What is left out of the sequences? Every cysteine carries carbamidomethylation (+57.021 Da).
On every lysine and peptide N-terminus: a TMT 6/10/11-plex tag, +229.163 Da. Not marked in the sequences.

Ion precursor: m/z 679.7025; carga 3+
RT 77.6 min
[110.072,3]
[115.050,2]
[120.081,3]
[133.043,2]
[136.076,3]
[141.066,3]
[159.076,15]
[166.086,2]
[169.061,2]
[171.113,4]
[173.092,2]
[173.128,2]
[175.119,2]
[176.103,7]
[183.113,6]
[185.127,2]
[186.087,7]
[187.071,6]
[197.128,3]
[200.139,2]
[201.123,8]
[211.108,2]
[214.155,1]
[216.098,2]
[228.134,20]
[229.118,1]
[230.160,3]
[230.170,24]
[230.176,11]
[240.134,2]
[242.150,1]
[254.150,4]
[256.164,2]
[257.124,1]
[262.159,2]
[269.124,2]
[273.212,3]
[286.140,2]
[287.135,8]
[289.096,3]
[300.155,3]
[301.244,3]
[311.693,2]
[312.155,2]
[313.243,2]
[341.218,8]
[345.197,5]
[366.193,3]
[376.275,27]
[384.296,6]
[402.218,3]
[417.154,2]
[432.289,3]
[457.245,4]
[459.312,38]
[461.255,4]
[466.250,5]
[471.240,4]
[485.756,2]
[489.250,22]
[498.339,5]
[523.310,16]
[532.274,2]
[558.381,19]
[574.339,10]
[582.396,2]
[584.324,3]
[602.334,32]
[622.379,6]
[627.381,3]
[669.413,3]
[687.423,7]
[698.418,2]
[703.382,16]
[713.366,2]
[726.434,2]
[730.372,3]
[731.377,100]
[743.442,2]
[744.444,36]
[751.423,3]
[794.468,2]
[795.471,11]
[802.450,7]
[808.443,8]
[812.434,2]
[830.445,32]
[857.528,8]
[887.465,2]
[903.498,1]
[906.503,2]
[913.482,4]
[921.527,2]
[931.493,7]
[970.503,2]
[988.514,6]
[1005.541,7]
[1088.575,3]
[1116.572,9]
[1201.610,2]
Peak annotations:
ion	m/z
y1 +K	376.275
y2 +M(ox)	523.310
y2^2	262.159
y3 +V	622.379
y3^2	311.693
y4 +E	751.423
y5 +G	808.443
y6 +L	921.527
b1 +D	345.197
b2 +G	402.218
b3 +S	489.250
b4 +L	602.334
b5 +E	731.377
b6 +V	830.445
b7 +T	931.493
b8 +G	988.514
b9 +Q	1116.572
y2-CH4SO	459.312
y2-CH4SO^2	230.160
y3-CH4SO	558.381
y4-CH4SO	687.423
y5-CH4SO	744.444
y6-CH4SO	857.528
b3-H2O	471.240
b4-H2O	584.324
b5-H2O	713.366
b6-H2O	812.434
b7-H2O	913.482
b8-H2O	970.503
a3	461.255
a4	574.339
a5	703.382
a6	802.450
a7	903.498
a9	1088.575
internal-TG-H2O	141.066
internal-TG	159.076
internal-GE-H2O	169.061
internal-LG	171.113
internal-SL-CO	173.128
internal-SL-H2O	183.113
internal-GQ	186.087
internal-GE	187.071
internal-SL	201.123
internal-EV-H2O	211.108
internal-QL-CO	214.155
internal-EV	229.118
internal-QL	242.150
internal-TGQ-H2O	269.124
internal-GEV	286.140
internal-TGQ	287.135
internal-LGE	300.155
intact tag	230.170
Proposed sequence: DGSLEVTGQLGEVM(ox)K (confidence 99%)
Modified residues: oxidation on M14
Calculated monoisotopic mass: 2036.0866 Da
Error: -0.4 ppm
Cleavages seen: 14 of 14
From protein: Lon protease homolog, mitochondrial (LONP1, P36776)
Species: Homo sapiens
Residues the ladder does not order: none

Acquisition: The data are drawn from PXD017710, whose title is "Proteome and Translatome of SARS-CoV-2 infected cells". Sample: Homo sapiens. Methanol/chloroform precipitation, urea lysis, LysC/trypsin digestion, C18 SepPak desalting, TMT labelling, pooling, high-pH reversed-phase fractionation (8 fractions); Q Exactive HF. Experimental condition: run type: fraction series; material: cells; fraction: 3. enzyme=trypsin. Instrument used: Q Exactive HF. Fragmentation used: HCD.